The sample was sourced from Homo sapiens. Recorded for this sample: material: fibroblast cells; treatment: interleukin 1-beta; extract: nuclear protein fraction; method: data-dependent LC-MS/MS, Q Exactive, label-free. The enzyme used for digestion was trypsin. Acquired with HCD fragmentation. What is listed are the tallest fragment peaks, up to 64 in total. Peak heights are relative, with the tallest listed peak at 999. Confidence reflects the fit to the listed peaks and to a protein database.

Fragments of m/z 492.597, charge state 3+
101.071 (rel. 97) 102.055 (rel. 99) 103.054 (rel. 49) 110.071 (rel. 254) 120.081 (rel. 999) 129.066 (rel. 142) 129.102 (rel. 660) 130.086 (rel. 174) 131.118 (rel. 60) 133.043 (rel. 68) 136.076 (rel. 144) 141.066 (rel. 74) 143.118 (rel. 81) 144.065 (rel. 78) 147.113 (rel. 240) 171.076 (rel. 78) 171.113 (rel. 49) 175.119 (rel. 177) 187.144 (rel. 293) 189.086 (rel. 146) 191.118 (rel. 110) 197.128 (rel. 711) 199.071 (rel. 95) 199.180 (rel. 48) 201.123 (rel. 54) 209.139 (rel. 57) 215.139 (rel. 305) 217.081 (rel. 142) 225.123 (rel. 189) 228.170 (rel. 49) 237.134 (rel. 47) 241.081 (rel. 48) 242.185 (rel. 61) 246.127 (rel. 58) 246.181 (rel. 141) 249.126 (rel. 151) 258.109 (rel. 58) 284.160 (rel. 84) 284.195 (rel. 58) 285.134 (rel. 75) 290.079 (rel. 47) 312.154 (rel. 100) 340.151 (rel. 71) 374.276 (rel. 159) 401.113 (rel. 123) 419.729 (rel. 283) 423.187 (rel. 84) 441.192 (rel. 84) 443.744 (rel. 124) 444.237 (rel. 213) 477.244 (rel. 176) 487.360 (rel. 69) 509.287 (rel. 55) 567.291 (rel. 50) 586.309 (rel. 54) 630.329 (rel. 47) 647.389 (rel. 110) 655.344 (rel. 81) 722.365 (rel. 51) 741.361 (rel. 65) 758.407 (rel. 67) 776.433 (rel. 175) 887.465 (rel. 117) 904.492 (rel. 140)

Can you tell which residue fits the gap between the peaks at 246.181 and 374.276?
The observed gap, 128.095, agrees with the residue mass of lysine (K), 128.095.

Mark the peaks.
129.102: y1-H2O+
215.139: a2+
147.113: y1+
444.237: y7-NH3++
225.123: b2-H2O+
776.433: y6+
130.086: y1-NH3+
374.276: y3+
246.181: y2+
904.492: y7+
443.744: y7-H2O++
887.465: y7-NH3+
647.389: y5+
102.055: a1+
101.071: Q immonium
340.151: b3-H2O+
487.360: y4+
133.043: C(cam) immonium
509.287: y8++
228.170: y2-H2O+

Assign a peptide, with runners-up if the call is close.
#1 ELDTIQEC[Carbamidomethyl]IKVK | 0.99